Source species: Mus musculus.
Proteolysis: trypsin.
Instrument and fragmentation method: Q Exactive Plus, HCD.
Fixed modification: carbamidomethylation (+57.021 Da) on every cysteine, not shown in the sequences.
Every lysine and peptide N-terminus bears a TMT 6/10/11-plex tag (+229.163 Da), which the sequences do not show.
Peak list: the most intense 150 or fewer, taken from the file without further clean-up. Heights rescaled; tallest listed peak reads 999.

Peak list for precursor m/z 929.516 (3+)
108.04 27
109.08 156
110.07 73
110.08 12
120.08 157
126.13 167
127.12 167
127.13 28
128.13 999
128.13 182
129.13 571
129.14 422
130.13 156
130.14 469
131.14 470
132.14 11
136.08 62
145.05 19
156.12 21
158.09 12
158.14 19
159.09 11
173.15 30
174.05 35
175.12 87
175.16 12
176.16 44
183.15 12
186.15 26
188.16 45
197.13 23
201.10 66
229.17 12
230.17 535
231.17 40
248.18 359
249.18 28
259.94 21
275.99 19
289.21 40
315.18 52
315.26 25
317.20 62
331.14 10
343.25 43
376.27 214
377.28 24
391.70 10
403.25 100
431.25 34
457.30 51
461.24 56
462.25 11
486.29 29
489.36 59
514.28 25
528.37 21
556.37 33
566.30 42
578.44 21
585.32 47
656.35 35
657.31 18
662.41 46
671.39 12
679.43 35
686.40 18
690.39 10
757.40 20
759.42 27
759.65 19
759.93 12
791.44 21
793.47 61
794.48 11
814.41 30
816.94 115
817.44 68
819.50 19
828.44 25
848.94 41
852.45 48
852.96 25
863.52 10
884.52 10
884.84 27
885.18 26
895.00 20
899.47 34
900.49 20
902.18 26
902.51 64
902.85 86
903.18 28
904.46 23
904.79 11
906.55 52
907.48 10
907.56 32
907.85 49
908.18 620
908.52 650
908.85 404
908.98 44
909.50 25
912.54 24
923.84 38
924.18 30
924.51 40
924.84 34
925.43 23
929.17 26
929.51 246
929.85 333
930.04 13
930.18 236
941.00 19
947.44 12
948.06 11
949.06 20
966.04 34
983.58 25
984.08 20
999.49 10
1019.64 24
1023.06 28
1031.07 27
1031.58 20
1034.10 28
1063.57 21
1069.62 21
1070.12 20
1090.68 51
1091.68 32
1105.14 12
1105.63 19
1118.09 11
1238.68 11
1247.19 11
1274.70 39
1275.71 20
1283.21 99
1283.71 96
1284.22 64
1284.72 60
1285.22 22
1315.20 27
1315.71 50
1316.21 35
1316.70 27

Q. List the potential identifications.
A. SNM(+15.99)AATAAFNKDALLNW(+3.99)LK
Match probability: 0.90

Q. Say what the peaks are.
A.
y1 376.27
y2 489.36
y3 679.43
y4 793.47
y5 906.55
y6 1019.64
y7 1090.68
y11 2+ 912.54
y12 2+ 948.06
y13 2+ 983.58
y14 2+ 1034.10
y15 2+ 1069.62
y16 2+ 1105.14
b1 317.20
b2 431.25
b12 2+ 848.94
b14 2+ 941.00
y3-NH3 662.41
b3-CH4SO 514.28
b4-CH4SO 585.32
b5-CH4SO 656.35
b6-CH4SO 757.40
b7-CH4SO 828.44
b8-CH4SO 899.47
a1 289.21
a2 403.25
precursor-CH4SO 3+ 908.18
precursor-NH3 3+ 923.84
precursor 3+ 929.51
imm. F 120.08
imm. W 159.09
intact tag 230.17
reporter ion 126.13
reporter ion 127.12
reporter ion 127.13
reporter ion 128.13
reporter ion 128.13
reporter ion 129.13
reporter ion 129.14
reporter ion 130.13
reporter ion 130.14
reporter ion 131.14
reporter ion 13C 132.14
intact tag 13C 231.17
y1 13C 377.28
y4 13C 794.48
y5 13C 907.56
precursor-CH4SO 3+ 13C 908.52
precursor-CH4SO 3+ 13C2 908.85
precursor-NH3 3+ 13C 924.18
precursor-NH3 3+ 13C2 924.51
precursor-NH3 3+ 13C3 924.84
precursor 3+ 13C 929.85
precursor 3+ 13C2 930.18
y13 2+ 13C 984.08
y15 2+ 13C 1070.12
y7 13C 1091.68
y16 2+ 13C 1105.63

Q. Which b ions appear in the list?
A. b1, b2, b12 and b14.

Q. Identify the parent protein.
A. Phosphatidylinositol 4,5-bisphosphate 3-kinase catalytic subunit delta isoform (Pik3cd, O35904), residues 841 to 859; number of other genes with the same peptide: 1.

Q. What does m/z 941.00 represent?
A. It is b14 2+ at m/z 941.00: the first 14 residues (SNMAATAAFNKDAL), charge 2+.

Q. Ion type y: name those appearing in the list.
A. y1, y2, y3, y4, y5, y6, y7, y11, y12, y13, y14, y15 and y16.